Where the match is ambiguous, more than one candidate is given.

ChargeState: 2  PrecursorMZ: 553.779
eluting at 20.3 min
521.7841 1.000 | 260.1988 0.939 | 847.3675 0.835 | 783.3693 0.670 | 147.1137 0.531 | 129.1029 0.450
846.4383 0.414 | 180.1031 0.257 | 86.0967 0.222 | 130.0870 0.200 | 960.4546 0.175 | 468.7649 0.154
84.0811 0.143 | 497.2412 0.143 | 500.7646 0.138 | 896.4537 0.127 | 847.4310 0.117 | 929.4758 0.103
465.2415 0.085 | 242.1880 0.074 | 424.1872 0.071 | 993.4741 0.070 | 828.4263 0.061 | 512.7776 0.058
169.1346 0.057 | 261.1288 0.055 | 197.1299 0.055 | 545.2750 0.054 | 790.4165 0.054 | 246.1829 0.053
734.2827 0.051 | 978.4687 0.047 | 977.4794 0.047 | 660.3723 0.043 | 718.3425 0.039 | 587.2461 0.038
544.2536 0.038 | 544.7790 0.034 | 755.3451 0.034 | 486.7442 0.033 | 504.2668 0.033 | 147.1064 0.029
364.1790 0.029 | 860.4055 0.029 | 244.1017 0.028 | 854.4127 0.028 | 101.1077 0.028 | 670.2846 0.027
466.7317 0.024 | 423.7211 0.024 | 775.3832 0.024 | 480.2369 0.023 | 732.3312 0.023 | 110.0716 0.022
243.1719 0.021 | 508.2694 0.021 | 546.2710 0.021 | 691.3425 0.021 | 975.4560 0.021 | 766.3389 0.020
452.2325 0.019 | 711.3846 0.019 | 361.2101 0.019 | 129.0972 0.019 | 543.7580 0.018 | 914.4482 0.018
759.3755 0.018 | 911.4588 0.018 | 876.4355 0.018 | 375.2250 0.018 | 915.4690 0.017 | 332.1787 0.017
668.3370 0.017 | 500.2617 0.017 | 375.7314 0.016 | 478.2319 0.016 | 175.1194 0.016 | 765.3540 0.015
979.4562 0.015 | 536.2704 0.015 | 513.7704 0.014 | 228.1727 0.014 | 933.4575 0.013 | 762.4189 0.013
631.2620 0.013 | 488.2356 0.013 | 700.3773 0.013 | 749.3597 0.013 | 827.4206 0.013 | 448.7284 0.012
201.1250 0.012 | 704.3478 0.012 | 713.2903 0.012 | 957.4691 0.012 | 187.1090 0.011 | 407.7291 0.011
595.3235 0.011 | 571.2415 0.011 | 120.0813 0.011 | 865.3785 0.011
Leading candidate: LM[Oxidation]GEREDLK (99%)
Elemental formula: C45H79N13O17S
Explained intensity: 76%
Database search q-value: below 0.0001
Order not shown by the fragments: G3-E4
Assigned peaks:
m/z 84.0811: Imm-K-NH3
m/z 86.0967: Imm-L/I
m/z 101.1077: Imm-K
m/z 129.1029: y1-H2O
m/z 130.0870: y1-NH3
m/z 147.1137: y1
m/z 197.1299: b2-CH4SO
m/z 242.1880: y2-H2O
m/z 243.1719: y2-NH3
m/z 260.1988: y2
m/z 261.1288: b2
m/z 375.2250: y3
m/z 423.7211: y7 2+
m/z 424.1872: b7 2+
m/z 465.2415: y8-CH4SO 2+
m/z 488.2356: y8-H2O 2+
m/z 497.2412: y8 2+
m/z 504.2668: y4
m/z 521.7841: parent-CH4SO 2+
m/z 544.7790: parent-H2O 2+
m/z 545.2750: parent-NH3 2+
m/z 660.3723: y5
m/z 668.3370: b6-CH4SO
m/z 783.3693: b7-CH4SO
m/z 828.4263: y7-H2O
m/z 846.4383: y7
m/z 847.3675: b7
m/z 896.4537: b8-CH4SO
m/z 929.4758: y8-CH4SO
m/z 960.4546: b8
m/z 975.4560: y8-H2O
m/z 993.4741: y8

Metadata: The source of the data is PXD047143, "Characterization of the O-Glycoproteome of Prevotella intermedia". The sample was prepared from Prevotella intermedia ATCC 25611 = DSM 20706. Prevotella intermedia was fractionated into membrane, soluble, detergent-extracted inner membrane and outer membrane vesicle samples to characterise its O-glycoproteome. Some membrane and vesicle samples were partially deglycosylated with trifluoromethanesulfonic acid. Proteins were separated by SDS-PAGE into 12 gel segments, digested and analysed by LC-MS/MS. Sample conditions: strain: ATCC 25611. The peptides come from proteins digested with trypsin. Mass spectrometer used: Orbitrap Fusion Lumos.